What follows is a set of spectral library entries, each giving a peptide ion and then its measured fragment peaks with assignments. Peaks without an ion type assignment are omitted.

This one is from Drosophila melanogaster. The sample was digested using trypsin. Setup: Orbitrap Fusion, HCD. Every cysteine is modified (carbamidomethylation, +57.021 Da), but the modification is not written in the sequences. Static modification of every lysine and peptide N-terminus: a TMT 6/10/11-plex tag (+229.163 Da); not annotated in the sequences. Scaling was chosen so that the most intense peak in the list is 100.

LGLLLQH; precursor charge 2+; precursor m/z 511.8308
[110.071,77] = immonium H
[156.077,100] = y1
[230.170,14] = tag ion
[267.109,15] = y2-NH3
[315.260,8] = a1
[343.254,13] = b1
[400.274,26] = b2
[485.364,30] = a3
[598.449,19] = a4
[626.443,88] = b4
[711.534,5] = a5
[739.529,23] = b5
Match probability: 0.95

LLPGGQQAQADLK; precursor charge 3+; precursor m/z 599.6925
[155.081,9] = int(PG)
[158.092,3] = int(GQ-CO)
[172.108,6] = int(QA-CO)
[186.087,14] = int(GQ)
[200.103,9] = int(QA)
[212.103,8] = int(PGG)
[229.129,13] = int(QQ-CO)
[230.170,34] = tag ion
[257.124,2] = int(QQ)
[315.259,6] = a1
[340.161,16] = int(PGGQ)
[343.254,41] = b1
[376.275,39] = y1
[393.239,4] = y5-H2O++
[428.343,8] = a2
[456.338,100] = b2
[468.220,5] = int(PGGQQ)
[489.360,36] = y2
[539.257,2] = int(PGGQQA)
[553.391,2] = b3
[604.386,27] = y3
[610.413,27] = b4
[639.440,4] = a5
[667.434,32] = b5
[675.423,29] = y4
[767.496,8] = a6
[786.456,8] = y5-NH3
[795.492,20] = b6
[803.481,9] = y5
[874.518,7] = y6
[895.557,3] = a7
[923.552,5] = b7
[924.556,5] = b7 iso1
[994.588,4] = b8
Match probability: 0.99

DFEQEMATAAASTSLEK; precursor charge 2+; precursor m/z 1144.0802
[120.081,7] = immonium F
[230.170,100] = tag ion
[345.197,44] = b1
[376.275,47] = y1
[464.271,12] = a2
[492.265,16] = b2
[505.319,28] = y2
[593.314,17] = a3
[618.403,24] = y3
[621.308,44] = b3
[705.433,20] = y4
[721.370,12] = a4
[749.364,30] = b4
[806.481,23] = y5
[850.414,17] = a5
[878.407,83] = b5
[893.513,31] = y6
[964.552,26] = y7
[981.455,13] = a6
[1009.450,55] = b6
[1035.586,22] = y8
[1080.488,31] = b7
[1106.623,14] = y9
[1135.074,16] = precursor-H2O++
[1163.521,12] = b8-H2O
[1181.534,29] = b8
[1207.670,19] = y10
[1234.555,15] = b9-H2O
[1252.571,21] = b9
[1278.708,17] = y11
[1323.607,27] = b10
[1394.643,15] = b11
[1409.752,19] = y12
Match probability: 0.99